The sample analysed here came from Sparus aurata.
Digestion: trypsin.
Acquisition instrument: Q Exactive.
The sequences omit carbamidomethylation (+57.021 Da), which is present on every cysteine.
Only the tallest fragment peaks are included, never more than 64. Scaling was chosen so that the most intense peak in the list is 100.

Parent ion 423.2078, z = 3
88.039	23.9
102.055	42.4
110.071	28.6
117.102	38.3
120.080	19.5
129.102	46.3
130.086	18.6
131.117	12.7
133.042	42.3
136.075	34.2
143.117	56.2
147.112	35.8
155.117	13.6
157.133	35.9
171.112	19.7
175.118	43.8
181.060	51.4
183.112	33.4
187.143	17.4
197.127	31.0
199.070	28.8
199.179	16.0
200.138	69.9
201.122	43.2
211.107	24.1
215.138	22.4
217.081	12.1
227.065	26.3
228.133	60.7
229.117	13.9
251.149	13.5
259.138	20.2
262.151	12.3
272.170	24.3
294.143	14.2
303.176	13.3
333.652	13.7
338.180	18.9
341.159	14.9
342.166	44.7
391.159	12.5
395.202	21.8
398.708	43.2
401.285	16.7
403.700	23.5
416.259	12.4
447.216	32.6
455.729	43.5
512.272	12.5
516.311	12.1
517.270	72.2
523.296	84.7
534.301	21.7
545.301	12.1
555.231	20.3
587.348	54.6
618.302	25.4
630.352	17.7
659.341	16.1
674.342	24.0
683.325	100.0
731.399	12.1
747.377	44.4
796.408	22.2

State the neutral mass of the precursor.
The calculation (m/z − 1.00728) × 3 returns 1266.602 Da.

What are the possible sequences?
EDLNLCGYRK
Confidence in the match: 0.99

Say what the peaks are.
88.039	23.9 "immonium D"
102.055	42.4 "a1"
110.071	28.6 "?"
117.102	38.3 "?"
120.080	19.5 "?"
129.102	46.3 "y1-18"
130.086	18.6 "y1-17"
131.117	12.7 "?"
133.042	42.3 "immonium C(cam)"
136.075	34.2 "immonium Y"
143.117	56.2 "?"
147.112	35.8 "y1"
155.117	13.6 "?"
157.133	35.9 "?"
171.112	19.7 "?"
175.118	43.8 "?"
181.060	51.4 "?"
183.112	33.4 "?"
187.143	17.4 "?"
197.127	31.0 "?"
199.070	28.8 "?"
199.179	16.0 "?"
200.138	69.9 "?"
201.122	43.2 "?"
211.107	24.1 "?"
215.138	22.4 "?"
217.081	12.1 "a2"
227.065	26.3 "b2-18"
228.133	60.7 "?"
229.117	13.9 "?"
251.149	13.5 "?"
259.138	20.2 "?"
262.151	12.3 "y4(2+)"
272.170	24.3 "?"
294.143	14.2 "?"
303.176	13.3 "?"
333.652	13.7 "y5-17(2+)"
338.180	18.9 "?"
341.159	14.9 "?"
342.166	44.7 "y5(2+)"
391.159	12.5 "?"
395.202	21.8 "?"
398.708	43.2 "y6(2+)"
401.285	16.7 "?"
403.700	23.5 "?"
416.259	12.4 "?"
447.216	32.6 "y7-17(2+)"
455.729	43.5 "y7(2+)"
512.272	12.5 "y8(2+)"
516.311	12.1 "?"
517.270	72.2 "?"
523.296	84.7 "y4"
534.301	21.7 "?"
545.301	12.1 "?"
555.231	20.3 "?"
587.348	54.6 "?"
618.302	25.4 "?"
630.352	17.7 "?"
659.341	16.1 "?"
674.342	24.0 "?"
683.325	100.0 "y5"
731.399	12.1 "?"
747.377	44.4 "?"
796.408	22.2 "y6"

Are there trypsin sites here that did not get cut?
1; cleavage was missed after R9.

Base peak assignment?
For m/z 683.325, the assignment is y5: the last 5 residues (CGYRK), charge 1+.

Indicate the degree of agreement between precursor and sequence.
Taking 423.2082 as the calculated m/z, the error equals -0.9 ppm.